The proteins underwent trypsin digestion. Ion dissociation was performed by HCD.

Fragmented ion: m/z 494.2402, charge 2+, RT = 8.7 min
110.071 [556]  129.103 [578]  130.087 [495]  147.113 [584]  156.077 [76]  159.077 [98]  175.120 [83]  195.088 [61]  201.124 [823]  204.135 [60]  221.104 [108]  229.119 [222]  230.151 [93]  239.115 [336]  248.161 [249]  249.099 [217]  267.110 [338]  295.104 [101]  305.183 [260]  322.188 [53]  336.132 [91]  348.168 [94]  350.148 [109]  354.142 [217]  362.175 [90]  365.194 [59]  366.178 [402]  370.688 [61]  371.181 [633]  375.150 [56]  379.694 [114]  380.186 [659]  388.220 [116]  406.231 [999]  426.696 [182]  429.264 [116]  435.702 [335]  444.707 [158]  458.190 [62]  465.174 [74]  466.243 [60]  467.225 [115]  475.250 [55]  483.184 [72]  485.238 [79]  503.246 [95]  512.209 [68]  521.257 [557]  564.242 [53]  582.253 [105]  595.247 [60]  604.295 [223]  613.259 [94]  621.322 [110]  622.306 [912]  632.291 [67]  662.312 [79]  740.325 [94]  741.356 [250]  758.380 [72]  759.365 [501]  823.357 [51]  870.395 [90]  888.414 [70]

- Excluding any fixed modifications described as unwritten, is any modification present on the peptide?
  Yes, report deamidation on N5.

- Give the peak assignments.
  147.11 y1, 248.16 y2, 305.18 y3, 406.23 y4, 521.26 y5, 622.31 y6, 759.37 y7, 380.19 y7++, 888.41 y8, 444.71 y8++, 229.12 b2, 366.18 b3, 467.23 b4, 582.25 b5, 740.33 b7, 129.10 y1-H2O, 130.09 y1-NH3, 230.15 y2-H2O, 388.22 y4-H2O, 503.25 y5-H2O, 604.30 y6-H2O, 741.36 y7-H2O, 371.18 y7-H2O++, 870.40 y8-H2O, 435.70 y8-H2O++, 348.17 b3-H2O, 564.24 b5-H2O, 823.36 b8-H2O, 201.12 a2, 485.24 precursor-H2O++, 159.08 int TG, 221.10 int HT-H2O, 239.12 int HT, 249.10 int EH-H2O, 267.11 int EH, 336.13 int HTN(deam)-H2O, 354.14 int HTN(deam), 375.15 int TN(deam)TG, 483.18 int EHTN(deam), 110.07 H immonium

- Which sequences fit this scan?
  - VEHTN(deam)TGTK: near certain

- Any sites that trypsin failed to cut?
  Count: 0.

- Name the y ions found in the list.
  y1, y2, y3, y4, y5, y6, y7 and y8.

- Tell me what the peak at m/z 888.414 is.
  m/z 888.414 is identified as y8, representing the last 8 residues (EHTNTGTK), charge 1+.

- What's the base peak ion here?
  Identity of m/z 406.231: y4 - the last 4 residues (TGTK), charge 1+.